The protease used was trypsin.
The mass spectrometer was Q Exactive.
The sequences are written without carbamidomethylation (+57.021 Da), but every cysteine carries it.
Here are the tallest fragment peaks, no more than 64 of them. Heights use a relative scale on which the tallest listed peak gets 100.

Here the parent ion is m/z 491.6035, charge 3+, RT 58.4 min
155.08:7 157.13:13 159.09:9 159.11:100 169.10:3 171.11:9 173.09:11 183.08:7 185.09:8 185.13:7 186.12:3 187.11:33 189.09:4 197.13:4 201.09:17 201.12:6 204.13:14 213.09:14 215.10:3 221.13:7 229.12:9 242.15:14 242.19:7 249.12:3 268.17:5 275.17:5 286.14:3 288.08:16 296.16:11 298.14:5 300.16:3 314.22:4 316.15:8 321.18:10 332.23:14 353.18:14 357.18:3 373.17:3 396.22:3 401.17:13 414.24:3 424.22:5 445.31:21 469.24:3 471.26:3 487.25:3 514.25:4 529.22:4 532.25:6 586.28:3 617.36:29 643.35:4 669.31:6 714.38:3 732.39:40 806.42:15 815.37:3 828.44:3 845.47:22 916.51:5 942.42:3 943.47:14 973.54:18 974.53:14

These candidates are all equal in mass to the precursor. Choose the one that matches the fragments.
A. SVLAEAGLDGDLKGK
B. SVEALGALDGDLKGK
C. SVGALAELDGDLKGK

The peptide is SVEALGALDGDLKGK (B). b and y ions with a match: 8 for A, 10 for B and 8 for C.

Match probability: 99%
Assigned peaks: 204.13 = y2, 332.23 = y3, 445.31 = y4, 617.36 = y6, 732.39 = y7, 845.47 = y8, 916.51 = y9, 973.54 = y10, 187.11 = b2, 316.15 = b3, 186.12 = y2-H2O, 314.22 = y3-H2O, 714.38 = y7-H2O, 828.44 = y8-NH3, 414.24 = y8-H2O^2+, 169.10 = b2-H2O, 298.14 = b3-H2O, 159.11 = a2, 157.13 = int. AL-CO, 171.11 = int. LG, 173.09 = int. EA-CO, 183.08 = int. EA-H2O, 185.13 = int. AL, 201.09 = int. EA, 201.12 = int. VE-CO, 229.12 = int. VE, 242.15 = int. ALG, 242.19 = int. LK, 286.14 = int. LDG, 288.08 = int. DGD, 300.16 = int. VEA, 357.18 = int. GALD, 401.17 = int. LDGD